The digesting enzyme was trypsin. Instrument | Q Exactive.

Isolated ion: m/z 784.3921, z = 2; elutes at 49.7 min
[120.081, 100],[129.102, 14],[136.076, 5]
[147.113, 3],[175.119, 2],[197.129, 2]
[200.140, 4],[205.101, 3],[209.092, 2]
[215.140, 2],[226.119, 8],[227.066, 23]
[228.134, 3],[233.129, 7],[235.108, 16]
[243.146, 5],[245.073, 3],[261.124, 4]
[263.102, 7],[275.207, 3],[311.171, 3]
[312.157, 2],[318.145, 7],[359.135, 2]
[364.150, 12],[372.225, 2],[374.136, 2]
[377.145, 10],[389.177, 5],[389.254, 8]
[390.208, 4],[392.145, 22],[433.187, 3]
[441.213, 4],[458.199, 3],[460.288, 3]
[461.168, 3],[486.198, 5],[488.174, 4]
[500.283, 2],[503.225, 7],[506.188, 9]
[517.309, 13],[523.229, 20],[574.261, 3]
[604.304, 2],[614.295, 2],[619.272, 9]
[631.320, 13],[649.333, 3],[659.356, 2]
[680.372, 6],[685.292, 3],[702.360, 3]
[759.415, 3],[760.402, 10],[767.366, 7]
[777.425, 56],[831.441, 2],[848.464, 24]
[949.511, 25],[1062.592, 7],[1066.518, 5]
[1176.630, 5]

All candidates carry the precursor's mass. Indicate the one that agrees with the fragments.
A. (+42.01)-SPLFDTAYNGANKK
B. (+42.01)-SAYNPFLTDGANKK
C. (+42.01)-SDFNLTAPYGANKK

(+42.01)-SDFNLTAPYGANKK, labeled C.

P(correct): 99%
Ion assignments: 120.081 [Imm-F] | 129.102 [y1-H2O] | 136.076 [Imm-Y] | 147.113 [y1] | 197.129 [internal LT-H2O] | 200.140 [internal NL-CO] | 215.140 [internal LT] | 227.066 [b2-H2O] | 228.134 [internal NL] | 233.129 [internal PY-CO] | 235.108 [internal DF-CO] | 243.146 [internal NK] | 261.124 [internal PY] | 263.102 [internal DF] | 275.207 [y2] | 318.145 [internal PYG] | 364.150 [a3] | 372.225 [y3-NH3] | 374.136 [b3-H2O] | 377.145 [internal DFN] | 389.254 [y3] | 392.145 [b3] | 460.288 [y4] | 488.174 [b4-H2O] | 500.283 [y5-NH3] | 503.225 [internal PYGAN] | 506.188 [b4] | 517.309 [y5] | 619.272 [b5] | 631.320 [internal PYGANK] | 680.372 [y6] | 760.402 [y7-NH3] | 777.425 [y7] | 831.441 [y8-NH3] | 848.464 [y8] | 949.511 [y9] | 1062.592 [y10] | 1176.630 [y11]
Likely also present: KESYSISTSQGIGEIYVDSQR/3 at m/z 783.05, with 175.119 [y1] | 390.208 [y3] | 604.304 [y5] | 767.366 [y6] | 1066.518 [y9]